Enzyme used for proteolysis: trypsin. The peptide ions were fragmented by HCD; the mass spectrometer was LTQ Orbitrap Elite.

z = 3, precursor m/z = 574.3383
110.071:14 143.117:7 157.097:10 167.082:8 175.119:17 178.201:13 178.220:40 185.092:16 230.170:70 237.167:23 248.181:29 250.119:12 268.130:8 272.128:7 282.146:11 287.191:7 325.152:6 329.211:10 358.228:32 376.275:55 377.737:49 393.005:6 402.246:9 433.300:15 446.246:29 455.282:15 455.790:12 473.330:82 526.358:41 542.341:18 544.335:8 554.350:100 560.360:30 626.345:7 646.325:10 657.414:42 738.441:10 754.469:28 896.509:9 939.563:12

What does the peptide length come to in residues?
The peptide is 14 residues long.

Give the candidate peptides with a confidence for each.
[TMT6plex]-GAPVPSTGAPPSPK[TMT6plex]
Match probability: 0.99

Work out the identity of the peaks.
157.097 -> int. PS-CO; 167.082 -> int. PS-H2O; 185.092 -> int. PS; 230.170 -> cleaved tag; 237.167 -> y2++; 282.146 -> int. PPS; 287.191 -> b1; 329.211 -> y4++; 358.228 -> b2; 376.275 -> y1; 377.737 -> y5++; 455.282 -> b3; 473.330 -> y2; 526.358 -> a4; 554.350 -> b4; 560.360 -> y3; 657.414 -> y4; 738.441 -> b6; 754.469 -> y5; 896.509 -> b8

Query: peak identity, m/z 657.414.
m/z 657.414 is due to y4, that is, the last 4 residues (PSPK), charge 1+.

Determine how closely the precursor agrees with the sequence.
Calculated m/z: 574.3381; error: +0.3 ppm.